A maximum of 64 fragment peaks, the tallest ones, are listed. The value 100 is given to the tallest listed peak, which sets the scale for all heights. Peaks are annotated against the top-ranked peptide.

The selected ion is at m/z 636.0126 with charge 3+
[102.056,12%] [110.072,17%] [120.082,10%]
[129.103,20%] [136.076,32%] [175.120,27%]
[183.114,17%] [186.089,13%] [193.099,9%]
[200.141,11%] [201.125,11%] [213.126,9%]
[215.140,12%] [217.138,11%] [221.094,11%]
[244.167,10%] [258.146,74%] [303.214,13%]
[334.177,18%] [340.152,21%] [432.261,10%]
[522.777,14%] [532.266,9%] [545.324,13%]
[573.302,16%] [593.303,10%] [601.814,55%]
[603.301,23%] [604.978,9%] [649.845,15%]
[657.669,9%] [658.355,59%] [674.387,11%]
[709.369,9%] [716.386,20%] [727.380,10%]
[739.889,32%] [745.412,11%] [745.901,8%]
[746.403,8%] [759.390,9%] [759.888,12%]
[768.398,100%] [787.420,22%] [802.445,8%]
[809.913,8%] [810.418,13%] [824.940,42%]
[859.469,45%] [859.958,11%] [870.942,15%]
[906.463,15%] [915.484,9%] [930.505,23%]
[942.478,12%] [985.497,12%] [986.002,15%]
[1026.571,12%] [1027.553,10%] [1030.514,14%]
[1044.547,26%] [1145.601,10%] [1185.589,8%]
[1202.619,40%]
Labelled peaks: y1 +R at 175.120, y2 +K at 303.214, y3 +E at 432.261, y5 +EI at 674.387, y6 +Q at 802.445, y7 +G at 859.469, y8 +A at 930.505, y9 +N at 1044.547, y9++ at 522.777, y10 +T at 1145.601, y10++ at 573.302, y11 +G at 1202.619, y11++ at 601.814, y12++ +L at 658.355, y13++ +Y at 739.889, y14++ +G at 768.398, y15++ +L at 824.940, b3 +SGL at 258.146, y11-NH3 at 1185.589, y11-NH3++ at 593.303, y12-NH3++ at 649.845, y14-H2O++ at 759.390, y14-NH3++ at 759.888, internal NA at 186.089, internal GY-CO at 193.099, internal GY at 221.094, internal LGY at 334.177, Imm-E at 102.056, Imm-Y at 136.076
Rank 1: SGLLGYLGTNAGQEIEKR
Conf.: 99%
Modified residues: none; Share of listed intensity explained: 63%; Cleavages seen: 14 of 17; Source protein: Probable butyrate kinase (buk, A0A8S0VXN8); Position in protein: 243-260; Organism: Acididesulfobacillus acetoxydans; Observed mass: 1905.016 Da; Order taken from the database: S1-L3, E14-I15
Probably co-isolated: ELDQALANWGR/2 at m/z 636.82, with y4 at 532.266, y5 at 603.301, y6 at 716.386, y7 at 787.420, y8 at 915.484, y9 at 1030.514

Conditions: Organism of origin: Acididesulfobacillus acetoxydans. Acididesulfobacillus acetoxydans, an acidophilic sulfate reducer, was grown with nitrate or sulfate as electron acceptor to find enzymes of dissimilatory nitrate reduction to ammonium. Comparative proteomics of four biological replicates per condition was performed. Experimental condition: strain: DSM 29876; material: cells; medium: anoxic basal medium with glycerol and yeast extract; time: mid-exponential phase; treatment: nitrate as electron acceptor (20 mM nitrate). Proteolysis: trypsin. Spectra were acquired by HCD fragmentation; the instrument was Orbitrap Exploris 480.